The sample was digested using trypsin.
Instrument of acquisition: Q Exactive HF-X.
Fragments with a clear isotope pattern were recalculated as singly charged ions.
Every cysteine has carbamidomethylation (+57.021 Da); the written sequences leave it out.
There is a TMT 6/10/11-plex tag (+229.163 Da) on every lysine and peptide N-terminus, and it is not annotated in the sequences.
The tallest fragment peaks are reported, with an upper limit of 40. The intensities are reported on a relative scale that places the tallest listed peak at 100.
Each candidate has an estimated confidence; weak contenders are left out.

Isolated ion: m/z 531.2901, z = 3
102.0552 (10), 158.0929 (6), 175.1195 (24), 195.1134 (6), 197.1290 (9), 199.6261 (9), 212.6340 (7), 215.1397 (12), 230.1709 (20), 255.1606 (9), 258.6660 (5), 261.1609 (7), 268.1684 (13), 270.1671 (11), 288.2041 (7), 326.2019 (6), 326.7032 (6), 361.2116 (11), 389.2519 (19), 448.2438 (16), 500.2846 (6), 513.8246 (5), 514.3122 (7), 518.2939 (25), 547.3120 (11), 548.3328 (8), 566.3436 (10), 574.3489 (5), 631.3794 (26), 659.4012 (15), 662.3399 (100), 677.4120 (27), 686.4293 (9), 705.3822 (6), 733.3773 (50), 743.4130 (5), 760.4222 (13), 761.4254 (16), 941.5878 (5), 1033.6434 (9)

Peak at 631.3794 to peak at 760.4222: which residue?
The peaks are 129.0428 apart, matching glutamate (E) with residue mass 129.0426.

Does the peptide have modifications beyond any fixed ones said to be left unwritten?
No, nothing to report.

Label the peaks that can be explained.
175.1195: y1
288.2041: y2
389.2519: y3
518.2939: y4
631.3794: y5
760.4222: y6
361.2116: b1
448.2438: b2
547.3120: b3
662.3399: b4
733.3773: b5
158.0929: y1-17
500.2846: y4-18
705.3822: a5
197.1290: int(TL-18)
215.1397: int(TL)
102.0552: imm E
230.1709: tag ion

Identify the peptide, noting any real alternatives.
1. MSVDAVEIETLR	99%

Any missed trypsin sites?
The peptide contains none.

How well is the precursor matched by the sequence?
Calc. m/z 531.2903, error -0.3 ppm.